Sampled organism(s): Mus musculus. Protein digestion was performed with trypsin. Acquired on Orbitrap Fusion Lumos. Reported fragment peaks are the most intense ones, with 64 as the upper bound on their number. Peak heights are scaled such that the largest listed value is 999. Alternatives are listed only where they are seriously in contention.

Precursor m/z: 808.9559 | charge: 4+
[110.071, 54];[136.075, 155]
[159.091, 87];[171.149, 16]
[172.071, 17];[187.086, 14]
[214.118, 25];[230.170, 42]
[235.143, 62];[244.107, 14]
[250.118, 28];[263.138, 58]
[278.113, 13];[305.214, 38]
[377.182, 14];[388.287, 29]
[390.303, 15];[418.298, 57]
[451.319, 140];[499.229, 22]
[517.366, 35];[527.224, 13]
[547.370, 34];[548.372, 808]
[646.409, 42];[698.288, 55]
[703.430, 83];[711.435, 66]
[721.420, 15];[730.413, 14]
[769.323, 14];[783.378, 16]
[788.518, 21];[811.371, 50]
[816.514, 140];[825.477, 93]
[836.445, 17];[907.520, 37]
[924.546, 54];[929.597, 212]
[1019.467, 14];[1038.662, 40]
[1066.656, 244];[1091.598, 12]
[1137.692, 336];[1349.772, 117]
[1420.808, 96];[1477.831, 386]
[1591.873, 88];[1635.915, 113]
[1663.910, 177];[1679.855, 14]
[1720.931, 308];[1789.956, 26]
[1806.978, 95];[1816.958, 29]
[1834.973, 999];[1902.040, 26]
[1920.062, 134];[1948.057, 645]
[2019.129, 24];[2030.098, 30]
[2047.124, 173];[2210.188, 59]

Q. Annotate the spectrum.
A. Imm-H 110.071 | Imm-Y 136.075 | Imm-W 159.091 | internal GN 172.071 | internal VN 214.118 | internal VY-CO 235.143 | internal GW 244.107 | internal NY-CO 250.118 | internal VY 263.138 | internal NY 278.113 | cleaved tag 305.214 | internal VNY 377.182 | a1 390.303 | b1 418.298 | y1 451.319 | b2 517.366 | internal PDAGW 527.224 | y2 548.372 | b3 646.409 | b4 703.430 | y3 711.435 | b12-H2O^2+ 730.413 | a5 788.518 | b5 816.514 | y4 825.477 | y5-NH3 907.520 | y5 924.546 | b6 929.597 | a7 1038.662 | b7 1066.656 | b8 1137.692 | b10 1349.772 | b11 1420.808 | b12 1477.831 | a13 1635.915 | b13 1663.910 | b14 1720.931 | a15 1806.978 | b15-H2O 1816.958 | b15 1834.973 | a16 1920.062 | b16 1948.057 | a17 2019.129 | b17-NH3 2030.098 | b17 2047.124 | b18 2210.188

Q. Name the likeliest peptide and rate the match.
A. (tmtpro)-LVEGILHAPDAGWGNLVYVVNYPK(tmtpro) (99%)